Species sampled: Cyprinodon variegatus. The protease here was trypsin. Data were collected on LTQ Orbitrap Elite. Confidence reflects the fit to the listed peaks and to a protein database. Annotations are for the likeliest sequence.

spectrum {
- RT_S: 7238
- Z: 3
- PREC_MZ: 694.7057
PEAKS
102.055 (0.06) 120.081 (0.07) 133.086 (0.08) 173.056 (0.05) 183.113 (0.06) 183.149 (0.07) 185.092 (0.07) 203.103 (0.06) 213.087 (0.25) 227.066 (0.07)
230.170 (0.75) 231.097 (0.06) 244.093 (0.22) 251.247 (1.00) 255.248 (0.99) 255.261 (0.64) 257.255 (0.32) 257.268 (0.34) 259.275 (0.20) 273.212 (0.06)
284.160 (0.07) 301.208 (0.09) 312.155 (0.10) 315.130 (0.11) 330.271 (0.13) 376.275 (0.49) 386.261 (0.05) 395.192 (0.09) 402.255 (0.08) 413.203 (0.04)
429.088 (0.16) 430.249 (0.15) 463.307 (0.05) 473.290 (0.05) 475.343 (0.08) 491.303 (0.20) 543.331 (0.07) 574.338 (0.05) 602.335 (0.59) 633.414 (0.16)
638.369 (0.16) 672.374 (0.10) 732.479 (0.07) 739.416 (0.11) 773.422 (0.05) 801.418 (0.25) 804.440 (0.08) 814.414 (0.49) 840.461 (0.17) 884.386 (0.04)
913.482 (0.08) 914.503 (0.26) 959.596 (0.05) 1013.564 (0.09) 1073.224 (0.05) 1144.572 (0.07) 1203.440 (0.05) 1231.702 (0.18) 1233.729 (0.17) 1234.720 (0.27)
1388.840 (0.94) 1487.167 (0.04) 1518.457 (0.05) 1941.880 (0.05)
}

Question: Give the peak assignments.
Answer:
- 376.275: y1
- 491.303: y2
- 638.369: y3
- 739.416: y4
- 840.461: y5
- 602.335: b3
- 814.414: b5
- 913.482: b6
- 473.290: y2-H2O
- 227.066: b2-H2O
- 102.055: a1
- 574.338: a3
- 312.155: internal PDV
- 413.203: internal PDVT
- 120.081: Imm-F
- 230.170: tag ion

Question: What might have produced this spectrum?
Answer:
1. [Acetyl]-SDK[TMT6plex]PDVTEVTTFDK[TMT6plex] | very high, 99%

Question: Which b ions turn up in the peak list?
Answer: b3, b5 and b6.

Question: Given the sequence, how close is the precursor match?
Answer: Calculation gives m/z 694.7051, hence an error of +0.9 ppm.

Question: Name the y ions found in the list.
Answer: y1, y2, y3, y4 and y5.

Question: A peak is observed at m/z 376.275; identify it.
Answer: Ion: y1. m/z: 376.275. Corresponds to the last residue (K), charge 1+.